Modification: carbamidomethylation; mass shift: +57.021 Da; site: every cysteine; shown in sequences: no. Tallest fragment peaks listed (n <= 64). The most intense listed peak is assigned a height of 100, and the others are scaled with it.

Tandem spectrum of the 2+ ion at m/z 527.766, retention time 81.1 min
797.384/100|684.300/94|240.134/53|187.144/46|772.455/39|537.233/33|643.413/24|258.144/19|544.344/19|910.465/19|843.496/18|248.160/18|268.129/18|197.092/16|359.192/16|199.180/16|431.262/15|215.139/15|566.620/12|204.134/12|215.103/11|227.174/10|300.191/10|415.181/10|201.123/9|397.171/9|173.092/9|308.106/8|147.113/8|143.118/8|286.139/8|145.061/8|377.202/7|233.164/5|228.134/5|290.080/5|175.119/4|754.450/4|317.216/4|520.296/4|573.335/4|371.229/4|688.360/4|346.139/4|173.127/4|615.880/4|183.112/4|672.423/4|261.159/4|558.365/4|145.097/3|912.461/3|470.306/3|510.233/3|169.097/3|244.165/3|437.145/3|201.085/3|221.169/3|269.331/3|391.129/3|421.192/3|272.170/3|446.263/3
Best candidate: [+43.0058]-TIIFCETK
Conf.: 99%
Cleavages seen: 7 of 7
Protein's organism: Homo sapiens
Interpreted peaks: 797.384 [y6], 684.300 [y5], 240.134 [b2-H2O], 537.233 [y4], 258.144 [b2], 910.465 [y7], 248.160 [y2], 359.192 [y3-H2O], 199.180 [internal II-CO], 227.174 [internal II], 308.106 [internal FC], 147.113 [y1], 145.061 [b1], 377.202 [y3], 233.164 [internal IF-CO], 290.080 [internal CE], 371.229 [b3], 261.159 [internal IF], 437.145 [internal FCE], 391.129 [internal CET], 421.192 [internal IFC]

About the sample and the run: Source organism: Homo sapiens. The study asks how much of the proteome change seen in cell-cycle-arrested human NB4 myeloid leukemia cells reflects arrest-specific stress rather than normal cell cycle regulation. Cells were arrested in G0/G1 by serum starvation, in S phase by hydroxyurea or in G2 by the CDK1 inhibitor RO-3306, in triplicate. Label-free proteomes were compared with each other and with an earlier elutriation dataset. Digestion was done with trypsin. The method of fragmentation was HCD.